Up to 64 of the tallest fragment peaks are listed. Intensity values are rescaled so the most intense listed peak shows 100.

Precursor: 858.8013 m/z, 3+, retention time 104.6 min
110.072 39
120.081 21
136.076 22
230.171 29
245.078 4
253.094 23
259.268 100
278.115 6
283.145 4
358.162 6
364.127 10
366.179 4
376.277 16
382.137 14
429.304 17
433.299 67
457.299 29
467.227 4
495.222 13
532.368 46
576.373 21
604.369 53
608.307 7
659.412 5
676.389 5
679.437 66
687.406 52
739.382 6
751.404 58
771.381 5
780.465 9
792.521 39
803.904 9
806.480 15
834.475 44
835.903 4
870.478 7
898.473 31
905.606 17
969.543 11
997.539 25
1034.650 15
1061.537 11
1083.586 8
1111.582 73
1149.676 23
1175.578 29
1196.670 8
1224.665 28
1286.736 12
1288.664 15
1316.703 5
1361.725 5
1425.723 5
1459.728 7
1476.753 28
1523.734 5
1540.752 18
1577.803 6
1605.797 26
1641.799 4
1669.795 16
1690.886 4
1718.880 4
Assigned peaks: {"immonium H": 110.07, "immonium F": 120.08, "immonium Y": 136.08, "intact tag": 230.17, "internal DE": 245.08, "internal HD": 253.09, "internal YN": 278.12, "internal DEL": 358.16, "internal HDE-H2O": 364.13, "internal IHD": 366.18, "y1": 376.28, "internal HDE": 382.14, "a3": 429.30, "y2": 433.30, "b3": 457.30, "internal IHDE": 495.22, "y3": 532.37, "a4": 576.37, "b4": 604.37, "y4": 679.44, "b5-CH4SO": 687.41, "b5": 751.40, "y5": 792.52, "b6-CH4SO": 834.48, "a6": 870.48, "b6": 898.47, "y6": 905.61, "b7-CH4SO": 997.54, "y7": 1034.65, "b7": 1061.54, "b8-CH4SO": 1111.58, "y8": 1149.68, "b8": 1175.58, "b9-CH4SO": 1224.67, "y9": 1286.74, "b9": 1288.66, "b10-CH4SO": 1361.73, "b10": 1425.72, "b11-CH4SO": 1476.75, "b11-NH3": 1523.73, "b11": 1540.75, "b12-CH4SO": 1605.80, "a12": 1641.80, "b12": 1669.80, "b13-CH4SO": 1718.88}
Best hit: (+229.16)-GGIFM(+15.99)FYNIHDELLFVGK(+229.16)
Assignment confidence: almost certain
Mods: a TMT 6/10/11-plex tag on the N-terminus, oxidation on M5 and a TMT 6/10/11-plex tag on K18
Elemental formula: C117[13C]8H186N24[15N]2O30S
Calculated monoisotopic mass: 2573.3758 Da
Mass error: +2.4 ppm
Intensity explained: 83%
Backbone bonds with an ion: 15 of 17
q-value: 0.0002
From protein: Uncharacterized protein YurQ (yurQ, O32158)
Location: 44-61
Measured neutral mass: 2573.382 Da
Residues the ladder does not order: G1-I3

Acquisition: Sample origin: Bacillus subtilis PY79. Sample conditions: strain: PY79; material: mature spores; extract: high pH reversed-phase peptide fraction; fraction: 7. Protein digestion was performed with trypsin. The measurements were made on Orbitrap Fusion.